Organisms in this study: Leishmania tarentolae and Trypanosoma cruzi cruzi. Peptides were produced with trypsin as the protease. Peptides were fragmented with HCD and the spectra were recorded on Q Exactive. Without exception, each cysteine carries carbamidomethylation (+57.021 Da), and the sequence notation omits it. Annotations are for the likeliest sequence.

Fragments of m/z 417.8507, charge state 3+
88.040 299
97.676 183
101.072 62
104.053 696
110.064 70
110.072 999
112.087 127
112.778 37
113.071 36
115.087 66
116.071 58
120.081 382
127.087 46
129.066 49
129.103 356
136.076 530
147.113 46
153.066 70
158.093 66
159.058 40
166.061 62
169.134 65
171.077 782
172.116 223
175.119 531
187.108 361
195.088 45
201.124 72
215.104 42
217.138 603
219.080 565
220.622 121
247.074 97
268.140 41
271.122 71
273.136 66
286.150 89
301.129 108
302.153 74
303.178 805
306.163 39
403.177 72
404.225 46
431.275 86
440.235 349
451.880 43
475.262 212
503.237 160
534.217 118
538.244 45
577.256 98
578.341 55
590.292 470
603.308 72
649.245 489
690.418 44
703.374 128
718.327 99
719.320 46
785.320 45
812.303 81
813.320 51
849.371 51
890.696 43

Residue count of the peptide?
The peptide is 9 residues long.

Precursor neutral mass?
1250.530 Da, where the mass equals 3 times (m/z − 1.00728).

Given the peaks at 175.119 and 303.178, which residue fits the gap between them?
The gap comes to 128.059. The residue that fits is glutamine (Q), residue mass 128.059.

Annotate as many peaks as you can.
175.12 -> y1 +R, 303.18 -> y2 +Q, 440.24 -> y3 +H, 220.62 -> y3++, 603.31 -> y4 +Y, 302.15 -> y4++, 718.33 -> y5 +D, 503.24 -> y7++ +MR, 247.07 -> b2 +DM, 534.22 -> b4 +MR, 649.25 -> b5 +D, 812.30 -> b6 +Y, 158.09 -> y1-NH3, 286.15 -> y2-NH3, 88.04 -> a1, 219.08 -> a2, 273.14 -> int YH-CO, 301.13 -> int YH, 403.18 -> int MRD, 101.07 -> Q immonium, 104.05 -> M immonium, 110.07 -> H immonium, 112.09 -> R-NH3 immonium, 136.08 -> Y immonium

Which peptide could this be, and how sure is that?
DMMRDYHQR - 0.95

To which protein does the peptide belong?
Uncharacterized protein (LtaPh_1912651, A0A640KEC3, Leishmania tarentolae), residues 237 to 245.

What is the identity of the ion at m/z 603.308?
The peak at m/z 603.308 is the ion y4, which here means the last 4 residues (YHQR), charge 1+.

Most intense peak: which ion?
The signal at m/z 110.072 is annotated H immonium: the immonium ion of histidine.

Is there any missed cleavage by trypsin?
The missed-cleavage count is 1, with no cut after R4.